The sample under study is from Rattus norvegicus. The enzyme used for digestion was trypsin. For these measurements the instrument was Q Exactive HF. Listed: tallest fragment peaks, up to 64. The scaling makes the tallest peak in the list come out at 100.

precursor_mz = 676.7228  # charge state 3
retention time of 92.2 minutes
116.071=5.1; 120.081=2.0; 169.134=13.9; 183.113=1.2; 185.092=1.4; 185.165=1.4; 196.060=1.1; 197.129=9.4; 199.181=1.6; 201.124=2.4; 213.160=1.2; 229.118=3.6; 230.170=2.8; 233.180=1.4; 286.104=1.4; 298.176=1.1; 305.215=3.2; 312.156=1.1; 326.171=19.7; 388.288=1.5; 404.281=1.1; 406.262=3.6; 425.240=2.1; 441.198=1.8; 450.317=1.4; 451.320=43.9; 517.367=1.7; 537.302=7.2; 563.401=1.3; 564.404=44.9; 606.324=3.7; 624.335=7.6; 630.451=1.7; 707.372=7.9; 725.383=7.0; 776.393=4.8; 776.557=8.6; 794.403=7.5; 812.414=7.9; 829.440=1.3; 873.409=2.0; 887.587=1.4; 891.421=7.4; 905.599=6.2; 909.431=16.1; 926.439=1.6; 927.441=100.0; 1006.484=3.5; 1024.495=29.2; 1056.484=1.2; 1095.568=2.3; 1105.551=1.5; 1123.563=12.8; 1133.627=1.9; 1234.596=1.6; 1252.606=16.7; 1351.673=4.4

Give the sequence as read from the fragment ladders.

The precursor ion at m/z 676.7228 carries charge 3+, so its neutral mass is 2027.147 Da.

y ladder, read from the C-terminal end, beginning with water plus a proton (19.018):
y1 451.320: +432.302 = K(+304.21)
y2 564.404: +113.084 = L/I
y4 776.557: +212.153 = perhaps L/I + V (order unknown)
y5 905.599: +129.042 = E
Beyond the last y ion, up to the whole peptide (MH+): 1122.55 = unidentified residues

Take a proton (1.007) as the start and read the b series from the N-terminus:
b1 406.262: +405.255 = T with the terminal +304.21
b2 537.302: +131.040 = M
b3 624.335: +87.033 = S
b4 725.383: +101.048 = T
b5 812.414: +87.031 = S
b6 927.441: +115.027 = D
b7 1024.495: +97.054 = P
b8 1123.563: +99.068 = V
b9 1252.606: +129.043 = E
b10 1351.673: +99.067 = V
Beyond the last b ion, up to the whole peptide (MH+, less water): 658.47 = unidentified residues

b 1351.673 plus y 564.404 differs from the neutral mass plus two protons by 113.08 = L/I

The matched peptide reads [TMTpro]-TMSTSDPVEVLIK[TMTpro] and has a calculated mass of 2027.147 Da. The mass differences alone cannot distinguish L from I.

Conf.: 99%
Fragment annotation:
* 169.134 = int(PV-CO)
* 185.165 = int(VL-CO)
* 197.129 = int(PV)
* 201.124 = int(VE-CO)
* 213.160 = int(VL)
* 229.118 = int(VE)
* 305.215 = tag ion
* 312.156 = int(DPV)
* 326.171 = int(PVE)
* 406.262 = b1
* 425.240 = int(PVEV)
* 441.198 = int(DPVE)
* 451.320 = y1
* 537.302 = b2
* 564.404 = y2
* 606.324 = b3-H2O
* 624.335 = b3
* 707.372 = b4-H2O
* 725.383 = b4
* 776.557 = y4
* 794.403 = b5-H2O
* 812.414 = b5
* 887.587 = y5-H2O
* 905.599 = y5
* 909.431 = b6-H2O
* 927.441 = b6
* 1006.484 = b7-H2O
* 1024.495 = b7
* 1095.568 = a8
* 1105.551 = b8-H2O
* 1123.563 = b8
* 1234.596 = b9-H2O
* 1252.606 = b9
* 1351.673 = b10